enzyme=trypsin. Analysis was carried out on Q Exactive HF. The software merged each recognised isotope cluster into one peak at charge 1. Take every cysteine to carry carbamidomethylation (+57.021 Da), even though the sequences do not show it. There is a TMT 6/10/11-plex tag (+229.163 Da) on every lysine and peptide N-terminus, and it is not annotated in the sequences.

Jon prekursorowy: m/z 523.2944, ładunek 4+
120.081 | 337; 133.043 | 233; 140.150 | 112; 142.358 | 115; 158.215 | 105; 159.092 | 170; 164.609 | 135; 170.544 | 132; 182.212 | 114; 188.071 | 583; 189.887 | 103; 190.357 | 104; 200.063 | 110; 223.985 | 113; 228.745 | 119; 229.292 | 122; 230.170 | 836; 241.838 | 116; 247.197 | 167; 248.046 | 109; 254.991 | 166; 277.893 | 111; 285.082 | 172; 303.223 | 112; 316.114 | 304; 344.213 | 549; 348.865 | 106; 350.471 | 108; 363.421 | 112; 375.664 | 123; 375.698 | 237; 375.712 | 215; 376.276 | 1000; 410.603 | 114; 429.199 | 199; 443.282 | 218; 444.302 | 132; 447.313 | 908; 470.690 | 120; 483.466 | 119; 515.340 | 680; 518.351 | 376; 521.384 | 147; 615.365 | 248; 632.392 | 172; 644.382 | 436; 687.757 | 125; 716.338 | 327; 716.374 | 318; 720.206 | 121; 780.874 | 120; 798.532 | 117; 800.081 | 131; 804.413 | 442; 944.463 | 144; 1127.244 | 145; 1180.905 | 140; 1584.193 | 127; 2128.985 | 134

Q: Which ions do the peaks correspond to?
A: 376.276 y1, 447.313 y2, 518.351 y3, 632.392 y4, 444.302 b2, 515.340 b3, 644.382 b4, 804.413 b5, 615.365 y4-17, 303.223 a1, 316.114 internal ADE, 429.199 internal LADE, 133.043 C(cam) immonium, 230.170 intact tag

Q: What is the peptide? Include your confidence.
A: TIAECLADELINAAK, firm, 99%